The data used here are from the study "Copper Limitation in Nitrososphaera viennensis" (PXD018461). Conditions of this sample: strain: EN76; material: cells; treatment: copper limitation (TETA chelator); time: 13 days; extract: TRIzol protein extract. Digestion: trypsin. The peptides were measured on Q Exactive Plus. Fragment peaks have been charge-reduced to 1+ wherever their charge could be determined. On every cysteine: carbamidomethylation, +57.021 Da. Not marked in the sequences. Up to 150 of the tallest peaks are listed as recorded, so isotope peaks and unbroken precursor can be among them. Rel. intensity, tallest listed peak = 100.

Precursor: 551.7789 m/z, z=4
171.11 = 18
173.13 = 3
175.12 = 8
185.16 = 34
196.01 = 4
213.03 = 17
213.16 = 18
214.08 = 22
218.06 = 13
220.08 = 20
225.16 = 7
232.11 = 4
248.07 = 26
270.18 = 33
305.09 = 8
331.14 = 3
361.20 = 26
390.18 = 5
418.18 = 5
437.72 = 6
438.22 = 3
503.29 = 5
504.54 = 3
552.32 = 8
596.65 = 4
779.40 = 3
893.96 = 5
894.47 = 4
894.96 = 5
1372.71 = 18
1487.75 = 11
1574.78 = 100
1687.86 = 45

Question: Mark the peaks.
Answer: 175.12 is y1 +R; 361.20 is y2 +W; 437.72 is y6²⁺; 1372.71 is y10; 1487.75 is y11 +D; 1574.78 is y12 +S; 1687.86 is y13 +I; 893.96 is y14²⁺ +V; 248.07 is b2 +SC; 305.09 is b3 +G; 418.18 is b4 +L; 220.08 is a2; 390.18 is a4; 171.11 is int(GL); 185.16 is int(LV-CO); 213.16 is int(LV); 218.06 is int(CG); 270.18 is int(GLV); 331.14 is int(CGL); 894.47 is y14²⁺ iso1; 894.96 is y14²⁺ iso2

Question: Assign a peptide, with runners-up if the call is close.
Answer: SCGLVISDKIQEMRPEWR
How sure: 99%
Lower-ranked matches: none

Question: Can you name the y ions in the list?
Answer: y1, y2, y6, y10, y11, y12, y13 and y14.

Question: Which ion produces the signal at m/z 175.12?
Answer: m/z: 175.12 | Ion: y1 | Description: the last residue (R), charge 1+

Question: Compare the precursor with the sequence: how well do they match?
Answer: m/z calculated: 551.7792. Resulting error: -0.6 ppm.